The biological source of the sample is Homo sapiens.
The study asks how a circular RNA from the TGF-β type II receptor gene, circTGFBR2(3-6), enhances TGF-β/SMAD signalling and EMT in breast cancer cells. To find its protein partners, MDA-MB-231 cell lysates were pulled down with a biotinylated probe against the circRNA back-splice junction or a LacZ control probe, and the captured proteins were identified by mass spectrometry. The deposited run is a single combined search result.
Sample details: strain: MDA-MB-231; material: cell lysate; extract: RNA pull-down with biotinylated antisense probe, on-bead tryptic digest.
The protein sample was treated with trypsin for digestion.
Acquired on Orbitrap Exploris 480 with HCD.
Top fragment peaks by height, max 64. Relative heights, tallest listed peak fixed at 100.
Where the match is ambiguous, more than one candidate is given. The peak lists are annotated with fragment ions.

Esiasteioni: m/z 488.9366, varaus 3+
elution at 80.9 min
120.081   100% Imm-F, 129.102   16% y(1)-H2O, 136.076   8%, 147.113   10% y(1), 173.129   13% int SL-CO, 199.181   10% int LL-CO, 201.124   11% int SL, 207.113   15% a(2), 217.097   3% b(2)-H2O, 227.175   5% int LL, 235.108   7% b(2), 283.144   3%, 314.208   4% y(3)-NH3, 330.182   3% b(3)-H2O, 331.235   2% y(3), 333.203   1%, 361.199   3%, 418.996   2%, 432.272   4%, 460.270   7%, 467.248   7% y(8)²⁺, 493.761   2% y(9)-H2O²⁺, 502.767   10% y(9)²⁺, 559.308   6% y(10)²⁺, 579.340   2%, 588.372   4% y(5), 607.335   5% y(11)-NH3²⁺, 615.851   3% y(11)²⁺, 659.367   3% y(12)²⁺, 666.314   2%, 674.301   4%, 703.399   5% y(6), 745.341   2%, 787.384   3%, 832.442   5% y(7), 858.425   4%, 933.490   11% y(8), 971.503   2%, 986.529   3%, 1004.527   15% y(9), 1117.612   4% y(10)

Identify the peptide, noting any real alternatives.
* FSLLATEDKEALK (confidence 0.99)

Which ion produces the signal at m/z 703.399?
That's y(6) at m/z 703.399, in other words the last 6 residues (DKEALK), charge 1+.

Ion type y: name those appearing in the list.
y1, y3, y5, y6, y7, y8, y9, y10, y11 and y12.